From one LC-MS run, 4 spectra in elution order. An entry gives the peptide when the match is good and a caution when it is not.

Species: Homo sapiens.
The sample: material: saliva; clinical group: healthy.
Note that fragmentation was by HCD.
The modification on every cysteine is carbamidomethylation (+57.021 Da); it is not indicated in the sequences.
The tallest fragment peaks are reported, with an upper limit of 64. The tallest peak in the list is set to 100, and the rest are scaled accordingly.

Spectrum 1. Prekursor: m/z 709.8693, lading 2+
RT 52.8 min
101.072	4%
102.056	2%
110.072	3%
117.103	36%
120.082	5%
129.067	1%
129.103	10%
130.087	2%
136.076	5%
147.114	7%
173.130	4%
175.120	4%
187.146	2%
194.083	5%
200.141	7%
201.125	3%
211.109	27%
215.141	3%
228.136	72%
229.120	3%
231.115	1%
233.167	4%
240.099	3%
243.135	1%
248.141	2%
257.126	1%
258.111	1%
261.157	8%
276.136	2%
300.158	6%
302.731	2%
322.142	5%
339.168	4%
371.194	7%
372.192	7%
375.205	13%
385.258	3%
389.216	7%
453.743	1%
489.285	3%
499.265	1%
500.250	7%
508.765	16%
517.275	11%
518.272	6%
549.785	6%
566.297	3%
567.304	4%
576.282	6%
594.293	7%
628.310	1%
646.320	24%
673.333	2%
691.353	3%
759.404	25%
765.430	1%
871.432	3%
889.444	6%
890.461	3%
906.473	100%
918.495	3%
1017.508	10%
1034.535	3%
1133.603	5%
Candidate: [Acetyl]-DKVQFLEQQNK
Reliability: high, 90%
Close rivals: DK[Acetyl]VQFLEQQNK [very low, 10%]
Localization is not certain.
Mods: acetylation on the N-terminus
Bonds covered: 9 of 10
From protein: Keratin, type II cytoskeletal 4 (KRT4, P19013)
Location: 153-163
Species: Homo sapiens
Explained peaks for the leading candidate: 101.072 = immonium Q, 102.056 = immonium E, 120.082 = immonium F, 129.103 = y1-H2O, 130.087 = y1-NH3, 147.114 = y1, 200.141 = VQ-CO internal, 215.141 = LE-CO internal, 228.136 = VQ internal, 240.099 = EQ-H2O internal, 243.135 = LE internal, 248.141 = QF-CO internal, 257.126 = QQ internal, 258.111 = EQ internal, 261.157 = y2, 276.136 = QF internal, 371.194 = LEQ internal, 372.192 = y3-NH3, 375.205 = VQF internal, 389.216 = y3, 453.743 = y7^2, 499.265 = y4-H2O, 500.250 = y4-NH3, 508.765 = y8-H2O^2, 517.275 = y4, 567.304 = y9^2, 628.310 = y5-H2O, 646.320 = y5, 759.404 = y6, 889.444 = y7-NH3, 906.473 = y7, 1017.508 = y8-NH3, 1034.535 = y8, 1133.603 = y9

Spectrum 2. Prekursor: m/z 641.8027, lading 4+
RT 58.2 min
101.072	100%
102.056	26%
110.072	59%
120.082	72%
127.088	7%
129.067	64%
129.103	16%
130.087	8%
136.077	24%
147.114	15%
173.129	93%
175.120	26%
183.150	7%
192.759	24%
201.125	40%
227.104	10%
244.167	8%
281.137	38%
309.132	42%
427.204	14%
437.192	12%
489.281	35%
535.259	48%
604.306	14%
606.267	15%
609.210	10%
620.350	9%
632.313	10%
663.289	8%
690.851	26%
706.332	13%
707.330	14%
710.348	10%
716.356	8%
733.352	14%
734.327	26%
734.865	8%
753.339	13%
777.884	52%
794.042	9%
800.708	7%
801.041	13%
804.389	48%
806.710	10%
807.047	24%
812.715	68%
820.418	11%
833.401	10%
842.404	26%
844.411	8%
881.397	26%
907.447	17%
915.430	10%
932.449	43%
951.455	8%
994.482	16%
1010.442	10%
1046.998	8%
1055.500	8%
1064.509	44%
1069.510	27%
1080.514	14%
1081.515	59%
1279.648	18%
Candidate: GAGGGHPEAFESSTPLHQAEDSQVR
Reliability: very high, 99%
Close rivals: -
Mods: none
Bonds covered: 15 of 24
From protein: Alpha-2-macroglobulin-like protein 1 (A2ML1, A8K2U0)
Location: 706-730
Species: Homo sapiens
Explained peaks: 101.072 = a2, 102.056 = immonium E, 110.072 = immonium H, 120.082 = immonium F, 129.067 = b2, 175.120 = y1, 227.104 = PE internal, 309.132 = GGGH internal, 437.192 = b6, 489.281 = y4, 535.259 = y9^2, 604.306 = y5, 663.289 = b8, 690.851 = y12^2, 706.332 = a9, 733.352 = y6, 734.327 = b9, 777.884 = y14^2, 804.389 = y7, 812.715 = y23^3, 833.401 = y15-H2O^2, 842.404 = y15^2, 881.397 = b10, 915.430 = y8-NH3, 932.449 = y8, 951.455 = y17^2, 1010.442 = b11, 1055.500 = y19-H2O^2, 1064.509 = y19^2, 1069.510 = y9, 1279.648 = y11

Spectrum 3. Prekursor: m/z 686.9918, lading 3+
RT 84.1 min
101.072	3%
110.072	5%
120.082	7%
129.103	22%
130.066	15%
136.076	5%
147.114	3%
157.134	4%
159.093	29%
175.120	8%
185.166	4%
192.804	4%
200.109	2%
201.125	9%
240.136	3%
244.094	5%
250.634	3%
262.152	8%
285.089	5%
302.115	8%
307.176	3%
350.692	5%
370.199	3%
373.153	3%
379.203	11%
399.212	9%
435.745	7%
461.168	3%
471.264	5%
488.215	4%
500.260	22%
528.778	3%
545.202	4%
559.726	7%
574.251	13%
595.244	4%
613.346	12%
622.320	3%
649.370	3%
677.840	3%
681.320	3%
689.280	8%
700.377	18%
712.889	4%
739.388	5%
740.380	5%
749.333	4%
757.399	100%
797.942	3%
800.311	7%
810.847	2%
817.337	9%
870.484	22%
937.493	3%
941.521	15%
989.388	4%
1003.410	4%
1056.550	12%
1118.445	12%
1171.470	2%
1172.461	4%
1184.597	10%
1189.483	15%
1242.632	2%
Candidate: [Carbamyl]-QKICDQ[Deamidated]WDALGSLTHSR
Reliability: low, 55%
Close rivals: [Carbamyl]-Q[Deamidated]KICDQWDALGSLTHSR [very low, 35%]
Localization is not certain.
From protein: Alpha-actinin-4 (ACTN4, O43707)
Location: 496-512
Species: Homo sapiens
Explained peaks for the leading candidate: 101.072 = immonium Q, 110.072 = immonium H, 159.093 = immonium W, 175.120 = y1, 200.109 = y3^2, 201.125 = SL internal, 250.634 = y4^2, 262.152 = y2, 302.115 = WD internal, 307.176 = y5^2, 350.692 = y6^2, 370.199 = y7-H2O^2, 373.153 = WDA internal, 379.203 = y7^2, 399.212 = y3, 435.745 = y8^2, 471.264 = y9^2, 500.260 = y4, 528.778 = y10^2, 613.346 = y5, 681.320 = parent-NH3^3, 700.377 = y6, 739.388 = y7-H2O, 757.399 = y7, 870.484 = y8, 941.521 = y9, 1056.550 = y10, 1242.632 = y11

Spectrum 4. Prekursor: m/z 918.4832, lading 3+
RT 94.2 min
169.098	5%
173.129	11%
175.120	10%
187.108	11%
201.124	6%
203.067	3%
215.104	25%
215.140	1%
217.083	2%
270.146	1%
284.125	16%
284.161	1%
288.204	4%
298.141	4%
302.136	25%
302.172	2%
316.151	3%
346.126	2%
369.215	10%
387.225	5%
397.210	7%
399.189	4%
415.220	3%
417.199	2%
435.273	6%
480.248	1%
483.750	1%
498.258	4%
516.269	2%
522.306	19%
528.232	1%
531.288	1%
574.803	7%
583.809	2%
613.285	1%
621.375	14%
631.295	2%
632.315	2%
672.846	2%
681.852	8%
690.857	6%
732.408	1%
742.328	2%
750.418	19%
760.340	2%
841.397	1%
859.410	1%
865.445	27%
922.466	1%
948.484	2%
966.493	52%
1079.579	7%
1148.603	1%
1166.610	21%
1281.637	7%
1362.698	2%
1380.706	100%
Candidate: [Acetyl]-AAFMNKVELQAKVDSLTDEVSFLR
Reliability: high, 90%
Close rivals: -
Mods: acetylation on the N-terminus
Bonds covered: 12 of 23
From protein: Keratin, type II cytoskeletal 2 oral (KRT76, Q01546)
Location: 296-319
Species: Homo sapiens
Explained peaks: 169.098 = VS-H2O internal, 173.129 = SL-CO internal, 175.120 = y1, 187.108 = VS internal, 201.124 = SL internal, 203.067 = DS internal, 215.104 = VD internal, 215.140 = LT internal, 217.083 = TD internal, 284.125 = VDS-H2O internal, 284.161 = SLT-H2O internal, 288.204 = y2, 298.141 = DSL-H2O internal, 302.136 = VDS internal, 302.172 = SLT internal, 316.151 = DSL internal, 346.126 = TDE internal, 415.220 = VDSL internal, 417.199 = DSLT internal, 435.273 = y3, 483.750 = y8^2, 522.306 = y4, 531.288 = y9-H2O^2, 574.803 = y10-H2O^2, 583.809 = y10^2, 621.375 = y5, 632.315 = y11-H2O^2, 681.852 = y12-H2O^2, 690.857 = y12^2, 732.408 = y6-H2O, 750.418 = y6, 865.445 = y7, 948.484 = y8-H2O, 966.493 = y8, 1079.579 = y9, 1148.603 = y10-H2O, 1166.610 = y10, 1281.637 = y11, 1362.698 = y12-H2O, 1380.706 = y12